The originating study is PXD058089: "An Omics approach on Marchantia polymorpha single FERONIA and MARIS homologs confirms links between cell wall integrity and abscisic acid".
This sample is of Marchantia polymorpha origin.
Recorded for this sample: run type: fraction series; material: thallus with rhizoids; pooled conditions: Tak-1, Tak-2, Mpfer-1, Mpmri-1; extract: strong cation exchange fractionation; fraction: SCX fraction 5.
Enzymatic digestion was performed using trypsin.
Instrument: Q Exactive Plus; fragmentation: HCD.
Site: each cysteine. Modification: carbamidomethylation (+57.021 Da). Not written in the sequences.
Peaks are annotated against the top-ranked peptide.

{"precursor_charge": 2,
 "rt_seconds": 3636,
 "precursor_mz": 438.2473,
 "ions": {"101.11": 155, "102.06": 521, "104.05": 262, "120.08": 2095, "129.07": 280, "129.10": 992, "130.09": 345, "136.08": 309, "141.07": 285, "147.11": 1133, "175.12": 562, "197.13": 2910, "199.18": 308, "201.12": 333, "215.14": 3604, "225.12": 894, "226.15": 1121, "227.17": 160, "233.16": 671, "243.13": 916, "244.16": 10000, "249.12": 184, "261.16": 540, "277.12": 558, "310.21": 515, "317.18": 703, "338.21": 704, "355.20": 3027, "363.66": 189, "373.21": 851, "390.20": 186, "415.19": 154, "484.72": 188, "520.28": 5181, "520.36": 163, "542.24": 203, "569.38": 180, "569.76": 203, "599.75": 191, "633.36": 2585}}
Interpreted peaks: 101.11 is imm K, 102.06 is a1, 120.08 is imm F, 129.10 is y1-H2O, 130.09 is y1-NH3, 147.11 is y1, 199.18 is internal-LI-CO, 215.14 is a2, 225.12 is b2-H2O, 226.15 is y2-H2O, 227.17 is internal-LI, 233.16 is internal-IF-CO, 243.13 is b2, 244.16 is y2, 249.12 is internal-FE-CO, 261.16 is internal-IF, 277.12 is internal-FE, 317.18 is y5^2+, 338.21 is b3-H2O, 355.20 is y3-H2O, 373.21 is y3, 390.20 is internal-IFE, 520.28 is y4, 633.36 is y5
Best match: ELIFEPK
Assignment confidence: almost certain, 99%
Elemental formula: C42H66N8O12
Cleavages seen: 5 of 6
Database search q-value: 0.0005
Protein match: Mitochondrial import inner membrane translocase subunit Tim21 (AXG93_203s1190, A0A176VLG7)
Protein's organism: Marchantia polymorpha